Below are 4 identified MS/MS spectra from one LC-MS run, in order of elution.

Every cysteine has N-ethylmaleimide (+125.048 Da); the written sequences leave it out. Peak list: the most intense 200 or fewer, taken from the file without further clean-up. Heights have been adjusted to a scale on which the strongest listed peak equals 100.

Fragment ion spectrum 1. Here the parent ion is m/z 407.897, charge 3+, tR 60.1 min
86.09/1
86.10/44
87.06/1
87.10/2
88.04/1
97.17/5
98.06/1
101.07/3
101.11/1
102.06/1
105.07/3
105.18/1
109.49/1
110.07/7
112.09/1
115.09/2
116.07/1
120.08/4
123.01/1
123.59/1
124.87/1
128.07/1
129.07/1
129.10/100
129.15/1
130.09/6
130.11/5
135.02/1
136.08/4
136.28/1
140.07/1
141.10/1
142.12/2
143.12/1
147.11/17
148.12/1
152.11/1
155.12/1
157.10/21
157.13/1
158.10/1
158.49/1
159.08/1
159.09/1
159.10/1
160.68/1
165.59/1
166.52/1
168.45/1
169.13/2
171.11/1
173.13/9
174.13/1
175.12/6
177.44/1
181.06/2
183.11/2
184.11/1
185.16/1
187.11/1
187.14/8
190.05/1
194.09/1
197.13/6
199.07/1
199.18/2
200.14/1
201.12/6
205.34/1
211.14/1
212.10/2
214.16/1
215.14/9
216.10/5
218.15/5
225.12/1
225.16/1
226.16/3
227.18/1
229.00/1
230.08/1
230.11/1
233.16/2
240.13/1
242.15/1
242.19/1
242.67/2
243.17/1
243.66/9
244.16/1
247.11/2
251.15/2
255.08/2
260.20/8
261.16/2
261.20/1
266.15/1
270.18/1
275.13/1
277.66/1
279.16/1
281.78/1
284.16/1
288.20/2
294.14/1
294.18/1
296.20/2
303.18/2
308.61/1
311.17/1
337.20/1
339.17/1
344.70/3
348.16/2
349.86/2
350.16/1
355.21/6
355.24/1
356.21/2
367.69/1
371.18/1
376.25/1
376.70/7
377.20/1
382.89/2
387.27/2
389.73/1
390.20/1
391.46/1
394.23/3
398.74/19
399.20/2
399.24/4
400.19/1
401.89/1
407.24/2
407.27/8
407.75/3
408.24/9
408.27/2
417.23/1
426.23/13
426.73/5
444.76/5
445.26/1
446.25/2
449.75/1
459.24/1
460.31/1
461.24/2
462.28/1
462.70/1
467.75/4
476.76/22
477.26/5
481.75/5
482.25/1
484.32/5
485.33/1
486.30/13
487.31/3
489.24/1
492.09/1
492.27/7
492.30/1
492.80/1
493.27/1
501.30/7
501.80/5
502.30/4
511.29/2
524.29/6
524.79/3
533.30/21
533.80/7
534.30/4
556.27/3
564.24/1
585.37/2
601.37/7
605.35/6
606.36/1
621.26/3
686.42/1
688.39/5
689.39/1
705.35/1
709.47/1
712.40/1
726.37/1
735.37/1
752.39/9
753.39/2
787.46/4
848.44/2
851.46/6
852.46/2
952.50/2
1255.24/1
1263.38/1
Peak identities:
* 147.11 = y1
* 218.15 = y2
* 355.21 = y3
* 492.27 = y4
* 605.35 = y5
* 303.18 = y5++
* 752.39 = y6
* 376.70 = y6++
* 851.46 = y7
* 426.23 = y7++
* 952.50 = y8
* 476.76 = y8++
* 533.30 = y9++
* 157.10 = b2
* 270.18 = b3
* 130.09 = y1-NH3
* 200.14 = y2-H2O
* 201.12 = y2-NH3
* 337.20 = y3-H2O
* 688.39 = y6-CH4SO
* 735.37 = y6-NH3
* 344.70 = y6-CH4SO++
* 787.46 = y7-CH4SO
* 394.23 = y7-CH4SO++
* 444.76 = y8-CH4SO++
* 467.75 = y8-H2O++
* 501.30 = y9-CH4SO++
* 524.29 = y9-H2O++
* 129.10 = a2
* 242.19 = a3
* 401.89 = precursor-H2O+++
* 187.14 = LT-CO internal
* 197.13 = LT-H2O internal
* 215.14 = LT internal
* 247.11 = VM[Oxidation] internal
* 251.15 = IH internal
* 275.13 = HH internal
* 348.16 = TVM[Oxidation] internal
* 459.24 = IHHA internal
* 461.24 = LTVM[Oxidation] internal
* 86.10 = imm L/I
* 101.11 = imm K
* 110.07 = imm H
* 87.10 = imm L/I iso1
* 130.11 = a2 iso1
* 148.12 = y1 iso1
* 158.10 = b2 iso1
* 356.21 = y3 iso1
* 377.20 = y6++ iso1
* 426.73 = y7++ iso1
* 445.26 = y8-CH4SO++ iso1
* 477.26 = y8++ iso1
* 493.27 = y4 iso1
* 501.80 = y9-CH4SO++ iso1
* 502.30 = y9-CH4SO++ iso2
* 524.79 = y9-H2O++ iso1
* 533.80 = y9++ iso1
* 534.30 = y9++ iso2
* 606.36 = y5 iso1
* 689.39 = y6-CH4SO iso1
* 753.39 = y6 iso1
* 852.46 = y7 iso1
Ranking:
1. GVLTVM[Oxidation]IHHAK	99%

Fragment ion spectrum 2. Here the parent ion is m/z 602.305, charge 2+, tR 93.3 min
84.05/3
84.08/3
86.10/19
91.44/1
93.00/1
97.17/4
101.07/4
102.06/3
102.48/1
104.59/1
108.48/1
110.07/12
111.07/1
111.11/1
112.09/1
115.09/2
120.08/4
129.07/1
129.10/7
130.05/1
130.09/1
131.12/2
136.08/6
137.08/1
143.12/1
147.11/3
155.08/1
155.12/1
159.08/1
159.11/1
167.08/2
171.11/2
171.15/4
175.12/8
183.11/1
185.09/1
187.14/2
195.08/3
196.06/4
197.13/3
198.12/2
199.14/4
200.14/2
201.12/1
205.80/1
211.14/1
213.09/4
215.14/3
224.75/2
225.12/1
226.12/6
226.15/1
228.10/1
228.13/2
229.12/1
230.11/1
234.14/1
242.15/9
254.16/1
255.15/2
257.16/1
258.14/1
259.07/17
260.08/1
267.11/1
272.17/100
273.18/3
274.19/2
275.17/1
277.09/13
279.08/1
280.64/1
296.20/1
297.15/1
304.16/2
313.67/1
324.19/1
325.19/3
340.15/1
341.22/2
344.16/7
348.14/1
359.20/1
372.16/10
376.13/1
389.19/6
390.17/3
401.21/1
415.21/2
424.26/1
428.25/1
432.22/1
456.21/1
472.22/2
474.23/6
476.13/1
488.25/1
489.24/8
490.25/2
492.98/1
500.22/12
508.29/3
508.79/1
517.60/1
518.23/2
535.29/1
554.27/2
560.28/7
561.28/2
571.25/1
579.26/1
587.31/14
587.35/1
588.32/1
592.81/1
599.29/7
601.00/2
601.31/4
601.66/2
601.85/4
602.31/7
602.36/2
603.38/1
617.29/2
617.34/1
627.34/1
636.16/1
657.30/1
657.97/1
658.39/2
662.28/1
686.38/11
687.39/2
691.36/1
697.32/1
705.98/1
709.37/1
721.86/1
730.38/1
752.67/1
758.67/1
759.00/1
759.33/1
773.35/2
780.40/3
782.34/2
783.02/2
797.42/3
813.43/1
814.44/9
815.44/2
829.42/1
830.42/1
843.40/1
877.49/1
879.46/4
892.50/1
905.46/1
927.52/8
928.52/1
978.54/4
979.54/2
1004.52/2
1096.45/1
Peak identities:
* 175.12 = y1
* 272.17 = y2
* 474.23 = y4
* 587.31 = y5
* 686.38 = y6
* 814.44 = y7
* 927.52 = y8
* 277.09 = b2
* 390.17 = b3
* 518.23 = b4
* 617.29 = b5
* 730.38 = b6
* 254.16 = y2-H2O
* 255.15 = y2-NH3
* 797.42 = y7-NH3
* 213.09 = b2-CH4SO
* 259.07 = b2-H2O
* 372.16 = b3-H2O
* 500.22 = b4-H2O
* 599.29 = b5-H2O
* 102.06 = a1
* 183.11 = LS-H2O internal
* 200.14 = QV-CO internal
* 201.12 = LS internal
* 228.13 = QV internal
* 242.15 = IQ internal
* 341.22 = IQV internal
* 389.19 = M[Oxidation]IQ internal
* 428.25 = QVLS internal
* 84.05 = imm E-H2O
* 86.10 = imm L/I
* 101.07 = imm Q
* 112.09 = imm R-NH3
* 260.08 = b2-H2O iso1
* 273.18 = y2 iso1
* 588.32 = y5 iso1
* 687.39 = y6 iso1
* 815.44 = y7 iso1
* 928.52 = y8 iso1
Ranking:
1. EM[Oxidation]IQVLSDPR	99%

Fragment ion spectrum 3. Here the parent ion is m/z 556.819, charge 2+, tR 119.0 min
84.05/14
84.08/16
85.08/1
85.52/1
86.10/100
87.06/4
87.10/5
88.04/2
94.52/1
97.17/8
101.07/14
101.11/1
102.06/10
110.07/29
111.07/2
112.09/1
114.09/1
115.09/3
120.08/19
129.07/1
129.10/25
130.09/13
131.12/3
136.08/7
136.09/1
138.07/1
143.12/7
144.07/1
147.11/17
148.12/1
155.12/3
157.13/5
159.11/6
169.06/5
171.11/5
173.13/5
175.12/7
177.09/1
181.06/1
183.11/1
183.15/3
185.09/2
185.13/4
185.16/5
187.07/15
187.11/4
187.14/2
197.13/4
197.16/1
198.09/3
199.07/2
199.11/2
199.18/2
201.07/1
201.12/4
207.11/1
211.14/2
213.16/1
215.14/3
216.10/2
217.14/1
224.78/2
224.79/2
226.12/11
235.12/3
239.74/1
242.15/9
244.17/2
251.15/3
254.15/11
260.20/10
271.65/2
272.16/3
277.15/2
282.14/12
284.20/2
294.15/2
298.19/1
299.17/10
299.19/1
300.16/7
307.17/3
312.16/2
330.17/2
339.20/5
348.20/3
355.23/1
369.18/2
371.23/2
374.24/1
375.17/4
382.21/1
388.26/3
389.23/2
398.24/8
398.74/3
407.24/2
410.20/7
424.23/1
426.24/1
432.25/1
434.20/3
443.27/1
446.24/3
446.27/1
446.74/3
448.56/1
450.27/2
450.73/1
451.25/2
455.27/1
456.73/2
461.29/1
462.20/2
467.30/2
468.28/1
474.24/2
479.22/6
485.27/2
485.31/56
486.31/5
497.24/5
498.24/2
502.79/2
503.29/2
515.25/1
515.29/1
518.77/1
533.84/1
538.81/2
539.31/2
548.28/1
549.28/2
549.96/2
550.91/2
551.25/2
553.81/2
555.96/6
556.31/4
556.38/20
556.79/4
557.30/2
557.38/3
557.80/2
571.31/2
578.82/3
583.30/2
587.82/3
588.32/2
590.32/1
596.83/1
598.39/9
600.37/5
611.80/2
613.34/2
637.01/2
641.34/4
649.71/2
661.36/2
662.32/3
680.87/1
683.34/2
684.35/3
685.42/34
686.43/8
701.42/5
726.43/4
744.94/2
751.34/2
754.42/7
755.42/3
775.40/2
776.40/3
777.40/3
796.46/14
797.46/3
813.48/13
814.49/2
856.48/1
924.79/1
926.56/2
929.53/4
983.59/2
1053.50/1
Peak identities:
* 147.11 = y1
* 260.20 = y2
* 388.26 = y3
* 485.31 = y4
* 598.39 = y5
* 685.42 = y6
* 813.48 = y7
* 407.24 = y7++
* 983.59 = y9
* 187.07 = b2
* 300.16 = b3
* 515.25 = b5
* 129.10 = y1-H2O
* 130.09 = y1-NH3
* 371.23 = y3-NH3
* 467.30 = y4-H2O
* 468.28 = y4-NH3
* 796.46 = y7-NH3
* 398.24 = y7-H2O++
* 455.27 = y8-NH3++
* 169.06 = b2-H2O
* 282.14 = b3-H2O
* 410.20 = b4-H2O
* 497.24 = b5-H2O
* 102.06 = a1
* 272.16 = a3
* 143.12 = GL-CO internal
* 171.11 = GL internal
* 173.13 = SL-CO internal
* 183.11 = SL-H2O internal
* 183.15 = LP-CO internal
* 198.09 = QS-H2O internal
* 201.12 = SL internal
* 211.14 = LP internal
* 216.10 = QS internal
* 226.12 = PQ internal
* 242.15 = LQ internal
* 299.17 = GLQ internal
* 339.20 = LPQ internal
* 84.05 = imm E-H2O
* 84.08 = imm K-NH3
* 86.10 = imm L/I
* 101.07 = imm Q
* 101.11 = imm K
* 85.08 = imm K-NH3 iso1
* 87.10 = imm L/I iso1
* 148.12 = y1 iso1
* 398.74 = y7-H2O++ iso1
* 486.31 = y4 iso1
* 498.24 = b5-H2O iso1
* 686.43 = y6 iso1
* 797.46 = y7-NH3 iso1
* 814.49 = y7 iso1
Ranking:
1. EGLQSLPQLK	99%

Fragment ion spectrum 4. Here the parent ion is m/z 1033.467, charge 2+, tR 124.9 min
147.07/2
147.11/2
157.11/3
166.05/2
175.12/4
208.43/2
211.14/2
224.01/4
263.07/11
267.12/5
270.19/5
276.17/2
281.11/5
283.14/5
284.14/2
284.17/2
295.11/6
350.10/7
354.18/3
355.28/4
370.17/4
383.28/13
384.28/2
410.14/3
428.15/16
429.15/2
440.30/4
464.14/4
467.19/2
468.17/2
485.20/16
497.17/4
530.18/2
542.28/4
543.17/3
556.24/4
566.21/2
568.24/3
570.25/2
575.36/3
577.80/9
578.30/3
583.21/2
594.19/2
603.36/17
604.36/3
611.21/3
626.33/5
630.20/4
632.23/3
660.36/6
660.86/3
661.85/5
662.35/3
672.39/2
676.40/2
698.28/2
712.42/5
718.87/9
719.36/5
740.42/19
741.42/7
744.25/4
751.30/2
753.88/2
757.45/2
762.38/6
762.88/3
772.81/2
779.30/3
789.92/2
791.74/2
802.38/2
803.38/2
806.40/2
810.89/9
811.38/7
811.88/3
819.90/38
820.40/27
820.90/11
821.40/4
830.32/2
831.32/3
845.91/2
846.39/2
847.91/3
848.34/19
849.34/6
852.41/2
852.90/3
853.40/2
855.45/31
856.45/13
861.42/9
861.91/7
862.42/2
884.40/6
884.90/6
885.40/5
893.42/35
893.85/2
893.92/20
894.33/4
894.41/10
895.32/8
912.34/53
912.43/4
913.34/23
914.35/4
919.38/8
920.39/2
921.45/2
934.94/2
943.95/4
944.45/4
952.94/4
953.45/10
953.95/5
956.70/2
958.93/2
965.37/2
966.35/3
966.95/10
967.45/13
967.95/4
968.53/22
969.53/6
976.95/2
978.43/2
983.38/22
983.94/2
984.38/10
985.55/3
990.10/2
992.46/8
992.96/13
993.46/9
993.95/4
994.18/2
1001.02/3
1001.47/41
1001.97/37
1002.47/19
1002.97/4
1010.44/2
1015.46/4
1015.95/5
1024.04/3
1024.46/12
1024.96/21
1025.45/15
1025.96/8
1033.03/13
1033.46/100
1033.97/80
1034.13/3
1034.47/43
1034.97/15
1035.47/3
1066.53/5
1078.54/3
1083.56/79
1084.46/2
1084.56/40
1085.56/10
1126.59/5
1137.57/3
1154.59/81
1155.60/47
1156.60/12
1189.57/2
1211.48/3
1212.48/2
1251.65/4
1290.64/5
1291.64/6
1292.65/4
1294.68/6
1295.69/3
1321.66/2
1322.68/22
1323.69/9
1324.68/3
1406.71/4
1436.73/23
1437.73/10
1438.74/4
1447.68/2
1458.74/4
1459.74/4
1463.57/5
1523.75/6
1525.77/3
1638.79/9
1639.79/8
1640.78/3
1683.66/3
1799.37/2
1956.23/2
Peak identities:
* 281.11 = y2
* 428.15 = y3
* 543.17 = y4
* 630.20 = y5
* 744.25 = y6
* 912.34 = y8
* 983.38 = y9
* 1211.48 = y11
* 1463.57 = y13
* 1683.66 = y15
* 270.19 = b2
* 383.28 = b3
* 440.30 = b4
* 603.36 = b5
* 740.42 = b6
* 855.45 = b7
* 968.53 = b8
* 1083.56 = b9
* 542.28 = b9++
* 1154.59 = b10
* 577.80 = b10++
* 1251.65 = b11
* 626.33 = b11++
* 1322.68 = b12
* 661.85 = b12++
* 1436.73 = b13
* 718.87 = b13++
* 1523.75 = b14
* 762.38 = b14++
* 1638.79 = b15
* 819.90 = b15++
* 893.42 = b16++
* 966.95 = b17++
* 410.14 = y3-H2O
* 566.21 = y5-CH4SO
* 848.34 = y8-CH4SO
* 894.33 = y8-H2O
* 895.32 = y8-NH3
* 919.38 = y9-CH4SO
* 965.37 = y9-H2O
* 966.35 = y9-NH3
* 1066.53 = b9-NH3
* 1137.57 = b10-NH3
* 753.88 = b14-NH3++
* 810.89 = b15-H2O++
* 811.38 = b15-NH3++
* 884.40 = b16-H2O++
* 355.28 = a3
* 575.36 = a5
* 712.42 = a6
* 1294.68 = a12
* 1001.47 = precursor-CH4SO++
* 1024.46 = precursor-H2O++
* 1024.96 = precursor-NH3++
* 1033.46 = precursor++
* 263.07 = DM[Oxidation] internal
* 267.12 = M[Oxidation]F-CO internal
* 283.14 = PAN internal
* 295.11 = M[Oxidation]F internal
* 350.10 = SDM[Oxidation] internal
* 354.18 = APAN internal
* 370.17 = PANS internal
* 464.14 = NSDM[Oxidation] internal
* 485.20 = PANSD internal
* 497.17 = SDM[Oxidation]F internal
* 632.23 = PANSDM[Oxidation] internal
* 284.14 = PAN internal iso1
* 384.28 = b3 iso1
* 429.15 = y3 iso1
* 578.30 = b10++ iso1
* 604.36 = b5 iso1
* 662.35 = b12++ iso1
* 719.36 = b13++ iso1
* 762.88 = b14++ iso1
* 811.88 = b15-NH3++ iso1
* 820.40 = b15++ iso1
* 820.90 = b15++ iso2
* 821.40 = b15++ iso3
* 849.34 = y8-CH4SO iso1
* 856.45 = b7 iso1
* 884.90 = b16-H2O++ iso1
* 885.40 = b16-H2O++ iso2
* 893.92 = b16++ iso1
* 894.41 = b16++ iso2
* 913.34 = y8 iso1
* 914.35 = y8 iso2
* 920.39 = y9-CH4SO iso1
* 967.45 = b17++ iso1
* 967.95 = b17++ iso2
* 984.38 = y9 iso1
* 1001.97 = precursor-CH4SO++ iso1
* 1002.47 = precursor-CH4SO++ iso2
* 1002.97 = precursor-CH4SO++ iso3
* 1025.45 = precursor-NH3++ iso1
* 1025.96 = precursor-NH3++ iso2
* 1033.97 = precursor++ iso1
* 1034.47 = precursor++ iso2
* 1034.97 = precursor++ iso3
* 1084.56 = b9 iso1
* 1085.56 = b9 iso2
* 1155.60 = b10 iso1
* 1156.60 = b10 iso2
* 1212.48 = y11 iso1
* 1295.69 = a12 iso1
* 1323.69 = b12 iso1
* 1324.68 = b12 iso2
* 1437.73 = b13 iso1
* 1438.74 = b13 iso2
* 1639.79 = b15 iso1
* 1640.78 = b15 iso2
Ranking:
1. RLIGYHDLDAPANSDM[Oxidation]FD	99%

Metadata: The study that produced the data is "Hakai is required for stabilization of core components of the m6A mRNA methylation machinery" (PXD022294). Organism: Drosophila melanogaster. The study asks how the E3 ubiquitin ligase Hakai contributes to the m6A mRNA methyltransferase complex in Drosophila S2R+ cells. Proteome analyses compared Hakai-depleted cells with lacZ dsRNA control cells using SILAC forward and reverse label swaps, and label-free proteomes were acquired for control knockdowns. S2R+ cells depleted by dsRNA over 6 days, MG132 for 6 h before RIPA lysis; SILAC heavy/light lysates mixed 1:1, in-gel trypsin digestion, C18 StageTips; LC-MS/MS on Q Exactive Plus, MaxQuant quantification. The protease used was trypsin. Instrument = Q Exactive Plus; fragmentation = HCD.